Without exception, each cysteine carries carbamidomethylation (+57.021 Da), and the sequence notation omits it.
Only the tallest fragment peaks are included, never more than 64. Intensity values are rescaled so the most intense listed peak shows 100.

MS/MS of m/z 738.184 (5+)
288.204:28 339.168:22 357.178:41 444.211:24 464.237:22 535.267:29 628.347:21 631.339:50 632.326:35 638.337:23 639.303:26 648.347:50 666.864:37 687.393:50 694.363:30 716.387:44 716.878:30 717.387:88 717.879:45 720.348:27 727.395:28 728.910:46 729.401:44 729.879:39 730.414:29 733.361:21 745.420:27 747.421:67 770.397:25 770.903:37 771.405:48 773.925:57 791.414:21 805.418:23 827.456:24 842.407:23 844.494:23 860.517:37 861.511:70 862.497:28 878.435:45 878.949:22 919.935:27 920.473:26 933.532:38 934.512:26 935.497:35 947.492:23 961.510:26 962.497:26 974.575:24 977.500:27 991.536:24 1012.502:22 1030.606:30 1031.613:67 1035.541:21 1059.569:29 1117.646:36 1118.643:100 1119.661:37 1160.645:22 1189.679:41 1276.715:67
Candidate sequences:
* LDQVEQELNELRETEGGTVLTATTSELEAINKR [90%]
Mods: none
Intensity explained: 17%
Bond coverage: 8 of 32
Species: Homo sapiens
Observed mass: 3685.884 Da
Ion assignments: 339.17 -> b3-H2O; 357.18 -> b3; 631.34 -> y11²⁺; 666.86 -> y12²⁺; 717.39 -> y13²⁺; 730.41 -> y6; 773.93 -> y14²⁺; 1012.50 -> b18-H2O²⁺; 1059.57 -> y9; 1160.65 -> y10

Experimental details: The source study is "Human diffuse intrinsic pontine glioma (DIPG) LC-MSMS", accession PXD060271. The sample was sourced from Homo sapiens. Sample conditions: material: cells; extract: anti-Flag immunoprecipitation. Cleavage enzyme: trypsin. Spectra were acquired by HCD fragmentation; the instrument was Q Exactive HF.